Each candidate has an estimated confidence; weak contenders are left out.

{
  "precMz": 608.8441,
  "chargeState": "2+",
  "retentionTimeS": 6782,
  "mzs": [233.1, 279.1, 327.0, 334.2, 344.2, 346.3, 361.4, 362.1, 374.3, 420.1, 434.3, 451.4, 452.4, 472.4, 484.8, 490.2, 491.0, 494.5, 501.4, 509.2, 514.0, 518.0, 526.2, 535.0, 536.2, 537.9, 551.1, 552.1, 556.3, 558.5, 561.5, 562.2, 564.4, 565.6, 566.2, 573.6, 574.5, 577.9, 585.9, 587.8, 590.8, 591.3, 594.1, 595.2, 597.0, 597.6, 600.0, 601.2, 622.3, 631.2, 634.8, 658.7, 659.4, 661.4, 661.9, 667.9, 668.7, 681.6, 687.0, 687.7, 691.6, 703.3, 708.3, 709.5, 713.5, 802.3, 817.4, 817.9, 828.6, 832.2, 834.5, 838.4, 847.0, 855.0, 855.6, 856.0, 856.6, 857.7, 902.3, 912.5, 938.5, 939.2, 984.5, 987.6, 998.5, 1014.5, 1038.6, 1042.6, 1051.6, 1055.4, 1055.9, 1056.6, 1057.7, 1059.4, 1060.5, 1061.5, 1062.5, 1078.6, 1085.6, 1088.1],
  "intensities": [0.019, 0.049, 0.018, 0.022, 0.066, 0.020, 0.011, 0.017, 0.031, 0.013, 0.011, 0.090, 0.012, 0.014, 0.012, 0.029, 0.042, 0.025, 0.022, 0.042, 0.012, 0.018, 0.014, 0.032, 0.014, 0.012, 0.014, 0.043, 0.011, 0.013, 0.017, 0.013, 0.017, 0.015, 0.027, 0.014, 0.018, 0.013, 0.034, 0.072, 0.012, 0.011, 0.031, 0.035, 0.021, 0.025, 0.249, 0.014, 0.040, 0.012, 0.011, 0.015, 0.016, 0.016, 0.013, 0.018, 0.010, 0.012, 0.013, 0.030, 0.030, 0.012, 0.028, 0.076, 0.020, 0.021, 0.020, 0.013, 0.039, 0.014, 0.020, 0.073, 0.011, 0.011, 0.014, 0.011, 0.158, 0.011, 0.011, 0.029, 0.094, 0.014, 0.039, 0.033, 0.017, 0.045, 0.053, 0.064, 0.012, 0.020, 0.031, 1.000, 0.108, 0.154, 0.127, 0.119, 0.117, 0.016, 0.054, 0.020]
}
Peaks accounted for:
509.2  b2+
622.3  b3+
709.5  b4+
856.6  b5+
1042.6  b6+
344.2  y2-NH3+
828.6  a5+
600.0  p-H2O++
857.7  b5+ M+1
Proposed sequence: [TMTpro]-GFLSFWR
Est. probability: 98%
Modified residues: a TMTpro tag on the N-terminus; Monoisotopic mass: 1215.6725 Da; Matched intensity: 17%; Backbone bonds with an ion: 5 of 6; Specificity: one end was not made by the enzyme; Residues whose order the peaks leave open: G1-F2

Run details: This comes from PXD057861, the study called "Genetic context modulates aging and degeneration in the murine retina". Taxonomy: Mus musculus. Conditions of this sample: material: retina; mixed conditions: nine mouse strains at 4, 12 and 18 months, both sexes, plus pooled carrier channel. Proteins were digested with trypsin. These are CID spectra acquired on Orbitrap Eclipse. Expect fragment mass errors of up to 0.5 m/z.